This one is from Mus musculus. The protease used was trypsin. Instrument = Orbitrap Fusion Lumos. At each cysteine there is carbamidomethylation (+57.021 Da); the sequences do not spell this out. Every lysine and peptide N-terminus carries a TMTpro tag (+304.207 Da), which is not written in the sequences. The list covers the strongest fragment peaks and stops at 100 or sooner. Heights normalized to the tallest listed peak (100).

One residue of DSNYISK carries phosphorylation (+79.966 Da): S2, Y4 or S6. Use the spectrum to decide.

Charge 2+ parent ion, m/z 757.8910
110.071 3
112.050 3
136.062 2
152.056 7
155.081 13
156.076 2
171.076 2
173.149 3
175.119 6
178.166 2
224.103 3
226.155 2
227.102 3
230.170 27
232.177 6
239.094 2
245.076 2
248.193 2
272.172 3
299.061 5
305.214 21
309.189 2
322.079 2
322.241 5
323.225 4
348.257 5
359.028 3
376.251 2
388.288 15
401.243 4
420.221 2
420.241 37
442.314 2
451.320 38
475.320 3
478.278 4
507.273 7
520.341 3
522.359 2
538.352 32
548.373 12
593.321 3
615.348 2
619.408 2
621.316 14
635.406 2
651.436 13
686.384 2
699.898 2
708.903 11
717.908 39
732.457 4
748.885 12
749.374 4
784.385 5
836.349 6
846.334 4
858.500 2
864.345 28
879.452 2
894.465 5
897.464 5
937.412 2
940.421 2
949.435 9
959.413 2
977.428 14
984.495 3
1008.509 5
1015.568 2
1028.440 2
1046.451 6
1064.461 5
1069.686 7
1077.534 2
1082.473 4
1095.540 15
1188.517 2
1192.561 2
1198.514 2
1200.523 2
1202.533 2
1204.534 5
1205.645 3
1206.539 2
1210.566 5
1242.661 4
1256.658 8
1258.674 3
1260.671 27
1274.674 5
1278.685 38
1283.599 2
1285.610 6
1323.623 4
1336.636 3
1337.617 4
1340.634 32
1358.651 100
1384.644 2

Supporting ion data: b2 at 507.273, b3 at 621.316 and y5 at 1008.509. Fit: Y4, not S2. The signal assigned to y2 at 538.352, b4 at 864.345 and b5 at 977.428 is compatible with Y4 and not with S6. The location is Y4: DSNY[Phospho]ISK.

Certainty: firm, 99%
Interpreted peaks: {"y1": 451.320, "y2": 538.352, "y3": 651.436, "y4": 894.465, "y5": 1008.509, "y6": 1095.540, "b1": 420.241, "b2": 507.273, "b3": 621.316, "b4": 864.345, "b5": 977.428, "b6": 1064.461, "y2-H2O": 520.341, "y6-H2O": 1077.534, "b4-H2O": 846.334, "b5-H2O": 959.413, "b6-H2O": 1046.451, "a3": 593.321, "a4": 836.349, "a5": 949.435, "precursor-H3PO4++": 708.903, "precursor-H2O++": 748.885, "precursor-NH3++": 749.374, "tag ion": 305.214}